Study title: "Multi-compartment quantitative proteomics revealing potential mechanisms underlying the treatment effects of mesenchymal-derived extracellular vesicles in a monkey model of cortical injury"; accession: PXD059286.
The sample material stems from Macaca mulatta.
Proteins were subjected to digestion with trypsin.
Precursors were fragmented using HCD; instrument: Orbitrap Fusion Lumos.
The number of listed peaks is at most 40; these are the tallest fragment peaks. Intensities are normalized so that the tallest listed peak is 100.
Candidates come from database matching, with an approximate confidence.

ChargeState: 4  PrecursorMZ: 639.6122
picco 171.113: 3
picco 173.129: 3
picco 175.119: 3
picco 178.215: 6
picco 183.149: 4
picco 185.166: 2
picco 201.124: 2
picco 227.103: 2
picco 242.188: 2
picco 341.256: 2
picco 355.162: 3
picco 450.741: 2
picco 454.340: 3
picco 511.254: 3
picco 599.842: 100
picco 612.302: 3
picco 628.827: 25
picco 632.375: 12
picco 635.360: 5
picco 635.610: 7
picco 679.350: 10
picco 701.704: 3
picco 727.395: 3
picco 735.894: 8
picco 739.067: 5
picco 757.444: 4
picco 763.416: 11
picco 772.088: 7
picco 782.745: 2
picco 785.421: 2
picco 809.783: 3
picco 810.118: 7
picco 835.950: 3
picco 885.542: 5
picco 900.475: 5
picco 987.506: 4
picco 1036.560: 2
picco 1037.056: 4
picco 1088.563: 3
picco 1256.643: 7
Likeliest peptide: KLVLSSEKTVLTPATSHMGSVTIR (confidence 0.99)
PTMs: none; Monoisotopic mass: 2554.4153 Da; Precursor error: +1.7 ppm; Explained intensity: 52%; Backbone bonds with an ion: 16 of 23; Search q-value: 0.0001; Measured neutral mass: 2554.420 Da
Annotated peaks:
picco 171.113: 3 "unknown"
picco 173.129: 3 "internal LS-CO"
picco 175.119: 3 "y1"
picco 178.215: 6 "unknown"
picco 183.149: 4 "unknown"
picco 185.166: 2 "unknown"
picco 201.124: 2 "internal LS"
picco 227.103: 2 "unknown"
picco 242.188: 2 "b2"
picco 341.256: 2 "b3"
picco 355.162: 3 "unknown"
picco 450.741: 2 "y8²⁺"
picco 454.340: 3 "b4"
picco 511.254: 3 "unknown"
picco 599.842: 100 "unknown"
picco 612.302: 3 "unknown"
picco 628.827: 25 "y12²⁺"
picco 632.375: 12 "y6"
picco 635.360: 5 "prec-NH3⁴⁺"
picco 635.610: 7 "prec-NH3⁴⁺+i"
picco 679.350: 10 "y13²⁺"
picco 701.704: 3 "unknown"
picco 727.395: 3 "unknown"
picco 735.894: 8 "y14²⁺"
picco 739.067: 5 "y21³⁺"
picco 757.444: 4 "b7"
picco 763.416: 11 "y7"
picco 772.088: 7 "y22³⁺"
picco 782.745: 2 "unknown"
picco 785.421: 2 "y15²⁺"
picco 809.783: 3 "y23³⁺"
picco 810.118: 7 "y23³⁺+i"
picco 835.950: 3 "y16²⁺"
picco 885.542: 5 "b8"
picco 900.475: 5 "y8"
picco 987.506: 4 "y9"
picco 1036.560: 2 "unknown"
picco 1037.056: 4 "unknown"
picco 1088.563: 3 "y10"
picco 1256.643: 7 "y12"